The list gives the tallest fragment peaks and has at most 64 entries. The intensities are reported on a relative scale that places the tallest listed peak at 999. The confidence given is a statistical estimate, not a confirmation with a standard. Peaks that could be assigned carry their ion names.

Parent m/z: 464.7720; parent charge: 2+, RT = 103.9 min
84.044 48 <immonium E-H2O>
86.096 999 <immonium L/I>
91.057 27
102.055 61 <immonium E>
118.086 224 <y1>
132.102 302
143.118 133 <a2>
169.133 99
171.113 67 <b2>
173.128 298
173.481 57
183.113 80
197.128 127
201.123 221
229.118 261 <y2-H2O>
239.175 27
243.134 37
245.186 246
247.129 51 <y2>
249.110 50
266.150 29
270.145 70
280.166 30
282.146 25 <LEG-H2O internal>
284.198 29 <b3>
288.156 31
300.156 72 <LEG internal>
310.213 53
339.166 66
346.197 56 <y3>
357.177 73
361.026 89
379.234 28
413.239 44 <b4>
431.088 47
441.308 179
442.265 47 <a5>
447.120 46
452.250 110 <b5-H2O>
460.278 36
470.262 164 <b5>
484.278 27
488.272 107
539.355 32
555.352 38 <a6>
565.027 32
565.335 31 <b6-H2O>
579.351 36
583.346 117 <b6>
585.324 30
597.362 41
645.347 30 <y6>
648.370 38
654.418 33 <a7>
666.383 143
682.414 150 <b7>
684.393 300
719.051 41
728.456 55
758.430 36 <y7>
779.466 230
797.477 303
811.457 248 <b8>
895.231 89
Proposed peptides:
1. GLLEGLVEV | 98%
Mods: none | Theoretical neutral mass: 927.5277 Da | Share of listed intensity explained: 44% | Backbone bonds with an ion: 7 of 8 | From protein: Rapamycin-insensitive companion of mTOR (RICTOR, Q6R327) | Protein's organism: Homo sapiens | Precursor neutral mass: 927.529 Da | Order not fixed by the main ion series: G1-L2

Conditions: Sample source (organism): Homo sapiens. Conditions of this sample: run type: fraction series; strain: SK-N-MC expressing HLA-A*02:01; material: cells; health: Ewing sarcoma; treatment: untreated; extract: HLA class I peptides (bb7.2 immunoprecipitation); fraction: 7. The peptides were analyzed without enzymatic digestion. The mass spectrometer was Orbitrap Fusion.